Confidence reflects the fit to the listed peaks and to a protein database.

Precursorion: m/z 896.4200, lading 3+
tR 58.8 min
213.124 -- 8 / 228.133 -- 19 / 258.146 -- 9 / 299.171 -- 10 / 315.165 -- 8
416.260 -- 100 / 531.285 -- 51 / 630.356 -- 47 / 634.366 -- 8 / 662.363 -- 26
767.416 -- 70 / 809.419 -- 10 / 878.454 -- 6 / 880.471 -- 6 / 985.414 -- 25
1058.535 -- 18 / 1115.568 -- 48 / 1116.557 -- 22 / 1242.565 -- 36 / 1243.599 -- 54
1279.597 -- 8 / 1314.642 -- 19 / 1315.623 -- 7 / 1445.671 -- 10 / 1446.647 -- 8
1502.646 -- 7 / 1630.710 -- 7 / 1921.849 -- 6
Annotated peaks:
ion	m/z
internal AVG	228.133
b3	258.146
b4	315.165
y4	416.260
y5	531.285
y6	630.356
a7	634.366
b7	662.363
y7	767.416
b8	809.419
y8-NH3	878.454
b9	880.471
y9	1058.535
y10	1115.568
b12	1242.565
y12	1243.599
y13	1314.642
y14	1445.671
y16-NH3	1630.710
Peptide matches:
  SAVGPIHFAC[Carbamidomethyl]SDMAGAGYQHVDGAIR 0.99
PTMs: carbamidomethylation on C10
Calculated mass: 2686.2380 Da
Matched intensity: 85%
Stretches of unproven order: S1-V3, P5-H7, C10-D12, G15-A16, Y18-Q19, G23-R26

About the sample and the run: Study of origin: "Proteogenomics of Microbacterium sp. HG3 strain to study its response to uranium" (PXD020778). The biological source of the sample is Microbacterium sp. The sample: strain: HG3. The digesting enzyme was trypsin. Source instrument: Q Exactive HF.